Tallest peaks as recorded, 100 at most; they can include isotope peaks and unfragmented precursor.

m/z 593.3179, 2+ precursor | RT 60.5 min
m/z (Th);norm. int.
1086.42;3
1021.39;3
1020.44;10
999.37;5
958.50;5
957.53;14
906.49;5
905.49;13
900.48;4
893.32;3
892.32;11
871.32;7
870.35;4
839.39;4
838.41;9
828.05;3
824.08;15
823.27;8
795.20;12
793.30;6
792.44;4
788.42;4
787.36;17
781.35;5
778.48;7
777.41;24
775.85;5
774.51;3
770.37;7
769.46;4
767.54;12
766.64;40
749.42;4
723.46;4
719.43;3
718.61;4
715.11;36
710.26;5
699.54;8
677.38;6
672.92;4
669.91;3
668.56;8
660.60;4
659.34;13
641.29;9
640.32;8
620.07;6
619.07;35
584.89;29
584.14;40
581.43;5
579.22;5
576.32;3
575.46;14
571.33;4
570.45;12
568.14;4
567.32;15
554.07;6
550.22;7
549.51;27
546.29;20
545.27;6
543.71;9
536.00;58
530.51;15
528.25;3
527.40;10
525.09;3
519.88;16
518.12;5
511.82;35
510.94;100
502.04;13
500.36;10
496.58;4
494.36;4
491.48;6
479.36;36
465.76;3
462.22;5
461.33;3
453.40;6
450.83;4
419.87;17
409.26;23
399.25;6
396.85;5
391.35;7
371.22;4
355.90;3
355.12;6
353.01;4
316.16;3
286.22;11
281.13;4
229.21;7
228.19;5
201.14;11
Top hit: DLGLQIHKDF
Est. probability: 99%
Not ruled out: none
PTMs: none
Elemental formula: C54H84N14O16
Theoretical neutral mass: 1184.6190 Da
Mass error: +1.9 ppm
Intensity explained: 43%
Taxon: Homo sapiens
Fragment matches: 201.14: a2, 229.21: b2, 281.13: y2, 286.22: b3, 371.22: a4, 399.25: b4, 409.26: y3, 479.36: y8++, 510.94: b9++, 536.00: y9++, 546.29: y4, 584.14: prec-H2O++, 640.32: b6, 641.29: y5-H2O, 659.34: y5, 749.42: a7, 769.46: y6-H2O, 770.37: y6-NH3, 777.41: b7, 778.48: b7 M+1, 787.36: y6, 788.42: y6 M+1, 900.48: y7, 905.49: b8, 906.49: b8 M+1, 957.53: y8, 958.50: y8 M+1, 1020.44: b9, 1021.39: b9 M+1

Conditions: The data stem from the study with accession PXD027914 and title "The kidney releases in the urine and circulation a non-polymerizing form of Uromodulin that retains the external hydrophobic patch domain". Organism(s): Homo sapiens. Sample conditions: method: Orbitrap Fusion Lumos, chymotrypsin digest, CID. Cleaved with chymotrypsin. Fragmentation type: CID. Fragments were measured at unit resolution, so match them within 0.5 m/z.